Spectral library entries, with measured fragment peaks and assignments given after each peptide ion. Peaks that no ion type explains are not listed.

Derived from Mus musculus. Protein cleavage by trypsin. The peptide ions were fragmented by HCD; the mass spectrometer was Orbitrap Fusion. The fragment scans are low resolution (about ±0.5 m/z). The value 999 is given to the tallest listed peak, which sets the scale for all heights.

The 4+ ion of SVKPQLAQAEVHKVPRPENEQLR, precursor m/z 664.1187
159.08	80 a2
175.11	54 y1
315.28	24 b3
462.36	25 b9²⁺
501.90	124 y12³⁺
619.53	107 y10²⁺
751.77	96 y12²⁺
780.59	999 y20³⁺
823.34	180 y21³⁺
852.25	103 b8
866.34	95 y14²⁺
901.73	76 y15²⁺
965.79	108 y16²⁺
1001.38	129 y17²⁺
1057.93	151 y18²⁺
Match confidence: confident, 99%

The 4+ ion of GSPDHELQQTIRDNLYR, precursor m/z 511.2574
136.14	148 immonium Y
145.07	243 b2
175.18	215 y1
338.25	69 y2
475.48	279 y7²⁺
526.03	497 y8²⁺
563.00	664 y13³⁺
590.04	801 y9²⁺
601.12	205 y14³⁺
633.59	999 y15³⁺
654.02	328 y10²⁺
710.57	391 y11²⁺
775.16	312 y12²⁺
819.41	46 y6-NH3
843.68	240 y13²⁺
901.18	145 y14²⁺
Match confidence: confident, 99%